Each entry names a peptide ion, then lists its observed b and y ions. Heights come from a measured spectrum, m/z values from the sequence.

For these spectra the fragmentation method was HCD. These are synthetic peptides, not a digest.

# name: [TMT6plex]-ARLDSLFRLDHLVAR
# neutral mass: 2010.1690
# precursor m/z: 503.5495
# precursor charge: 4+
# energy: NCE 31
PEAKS
472.94   100.0 "b10+++"
343.21   32.0 "b4++"
595.37   25.0 "y5+"
663.89   10.0 "y11++"
175.12   6.0 "y1+"
518.63   5.0 "b11+++"
345.22   4.0 "y3+"
518.96   4.0 "y13+++"
556.32   4.0 "b12+++"
229.16   3.0 "b2++"
396.91   3.0 "b8+++"
458.31   3.0 "y4+"
589.35   3.0 "b13+++"
298.19   2.0 "y5++"
443.27   2.0 "b6++"
613.03   2.0 "b14+++"
620.37   2.0 "y10++"
246.16   1.0 "y2+"
516.81   1.0 "b7++"
563.83   1.0 "y9++"
777.94   1.0 "y13++"

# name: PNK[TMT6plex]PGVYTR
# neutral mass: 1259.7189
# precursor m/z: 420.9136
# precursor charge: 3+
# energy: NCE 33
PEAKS
692.37   100.0 "y6+"
582.34   59.0 "y8++"
525.32   54.0 "y7++"
212.10   51.0 "b2+"
595.32   51.0 "y5+"
285.18   43.0 "b3++"
346.69   29.0 "y6++"
175.12   18.0 "y1+"
439.23   17.0 "y3+"
538.30   11.0 "y4+"
569.36   10.0 "b3+"
276.17   4.0 "y2+"
333.71   2.0 "b4++"

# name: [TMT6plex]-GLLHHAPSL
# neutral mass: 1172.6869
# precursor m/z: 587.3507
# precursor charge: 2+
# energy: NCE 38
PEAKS
650.42   100.0 "b4+"
110.07   73.0 "imm H"
394.24   41.0 "b5++"
513.36   40.0 "b3+"
316.19   34.0 "y3+"
429.76   25.0 "b6++"
400.28   18.0 "b2+"
787.48   17.0 "b5+"
219.13   11.0 "y2+"
858.51   9.0 "b6+"
325.71   7.0 "b4++"
387.22   7.0 "y4+"
287.19   3.0 "b1+"
524.28   3.0 "y5+"
521.80   2.0 "b8++"
132.10   1.0 "y1+"

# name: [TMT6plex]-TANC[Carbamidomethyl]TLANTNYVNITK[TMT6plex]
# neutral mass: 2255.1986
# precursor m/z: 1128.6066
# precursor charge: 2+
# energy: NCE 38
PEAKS
777.38   100.0 "b5+"
376.28   89.0 "y1+"
477.32   86.0 "y2+"
890.46   83.0 "b6+"
961.50   65.0 "b7+"
331.22   64.0 "b1+"
676.33   64.0 "b4+"
516.30   63.0 "b3+"
704.45   57.0 "y4+"
402.26   50.0 "b2+"
1075.54   42.0 "b8+"
1290.63   30.0 "b10+"
590.41   28.0 "y3+"
803.52   24.0 "y5+"
966.58   14.0 "y6+"
1176.59   11.0 "b9+"
1181.67   9.0 "y8+"
1453.69   9.0 "b11+"
1295.72   8.0 "y9+"
1080.63   7.0 "y7+"
740.42   5.0 "y11++"
1366.75   5.0 "y10+"